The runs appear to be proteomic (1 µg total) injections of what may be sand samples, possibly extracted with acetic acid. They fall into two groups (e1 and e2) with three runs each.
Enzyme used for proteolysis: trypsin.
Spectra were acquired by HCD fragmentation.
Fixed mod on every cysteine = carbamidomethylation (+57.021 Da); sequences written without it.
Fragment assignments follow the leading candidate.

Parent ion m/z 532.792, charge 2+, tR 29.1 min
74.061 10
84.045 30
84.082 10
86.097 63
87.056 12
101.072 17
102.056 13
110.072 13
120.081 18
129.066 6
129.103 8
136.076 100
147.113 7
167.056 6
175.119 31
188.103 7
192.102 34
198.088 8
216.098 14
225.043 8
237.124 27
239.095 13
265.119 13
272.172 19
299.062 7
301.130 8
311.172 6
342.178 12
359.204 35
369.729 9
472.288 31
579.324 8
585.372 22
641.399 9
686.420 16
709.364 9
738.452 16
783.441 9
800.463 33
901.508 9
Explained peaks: [(175.119, "y1"), (359.204, "y3"), (472.288, "y4"), (585.372, "y5"), (686.420, "y6"), (800.463, "y7"), (901.508, "y8"), (265.119, "b2"), (342.178, "y3-NH3"), (783.441, "y7-NH3"), (237.124, "a2"), (188.103, "int(TN-CO)"), (198.088, "int(TN-H2O)"), (216.098, "int(TN)"), (74.061, "immonium T"), (86.097, "immonium L/I"), (87.056, "immonium N"), (136.076, "immonium Y")]
Best candidate: YTNTLLPSR - 99%
PTMs: none; Calculated monoisotopic mass: 1063.5662 Da; Neutral mass: 1063.569 Da; Order taken from the database: P7-S8